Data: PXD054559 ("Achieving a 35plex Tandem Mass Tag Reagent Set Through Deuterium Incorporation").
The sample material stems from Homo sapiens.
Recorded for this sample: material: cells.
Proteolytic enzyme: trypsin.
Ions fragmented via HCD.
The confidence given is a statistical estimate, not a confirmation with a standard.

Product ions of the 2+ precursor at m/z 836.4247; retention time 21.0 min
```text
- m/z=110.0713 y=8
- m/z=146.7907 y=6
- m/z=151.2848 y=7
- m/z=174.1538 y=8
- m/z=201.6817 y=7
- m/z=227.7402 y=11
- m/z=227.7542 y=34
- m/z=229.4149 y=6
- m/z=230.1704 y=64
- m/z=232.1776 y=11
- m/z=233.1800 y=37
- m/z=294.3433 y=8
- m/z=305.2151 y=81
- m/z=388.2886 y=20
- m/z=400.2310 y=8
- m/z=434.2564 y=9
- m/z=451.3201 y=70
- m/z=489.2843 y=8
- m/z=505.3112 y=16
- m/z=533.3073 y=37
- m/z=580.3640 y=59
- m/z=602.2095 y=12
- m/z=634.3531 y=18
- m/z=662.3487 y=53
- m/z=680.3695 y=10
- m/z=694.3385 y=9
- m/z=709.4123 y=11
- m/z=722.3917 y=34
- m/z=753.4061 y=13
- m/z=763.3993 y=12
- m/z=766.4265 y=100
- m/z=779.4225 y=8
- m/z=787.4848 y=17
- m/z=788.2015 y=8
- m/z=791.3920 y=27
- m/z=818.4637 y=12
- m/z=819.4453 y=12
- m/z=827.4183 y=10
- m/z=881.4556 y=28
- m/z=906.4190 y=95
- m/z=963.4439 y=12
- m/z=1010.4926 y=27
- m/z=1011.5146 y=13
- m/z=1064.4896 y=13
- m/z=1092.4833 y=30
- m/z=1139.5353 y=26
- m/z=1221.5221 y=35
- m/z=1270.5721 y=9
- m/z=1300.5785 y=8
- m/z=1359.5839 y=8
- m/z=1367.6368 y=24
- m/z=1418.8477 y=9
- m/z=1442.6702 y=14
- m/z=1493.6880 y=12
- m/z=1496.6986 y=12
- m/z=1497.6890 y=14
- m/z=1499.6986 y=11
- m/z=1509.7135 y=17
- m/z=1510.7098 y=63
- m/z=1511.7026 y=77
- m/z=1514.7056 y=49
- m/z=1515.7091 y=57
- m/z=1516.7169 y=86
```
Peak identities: 451.3201 is y_1, 580.3640 is y_2, 709.4123 is y_3, 766.4265 is y_4, 881.4556 is y_5, 1010.4926 is y_6, 1139.5353 is y_7, 1270.5721 is y_8, 533.3073 is b_2, 662.3487 is b_3, 791.3920 is b_4, 906.4190 is b_5, 963.4439 is b_6, 1092.4833 is b_7, 1221.5221 is b_8, 505.3112 is a_2, 634.3531 is a_3, 763.3993 is a_4, 1064.4896 is a_7, 827.4183 is precursor-H2O 2+, 305.2151 is whole tag
Interpretation: [TMTpro]-PMEEDGEEK[TMTpro]
Match confidence: high, 99%
PTMs: a TMTpro tag on the N-terminus and a TMTpro tag on K9; Formula: C58[13C]14H116N12[15N]4O26S; Theoretical neutral mass: 1670.8318 Da; Share of listed intensity explained: 47%; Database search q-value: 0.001; From protein: Interleukin enhancer-binding factor 3 (ILF3, Q12906); Taxon: Homo sapiens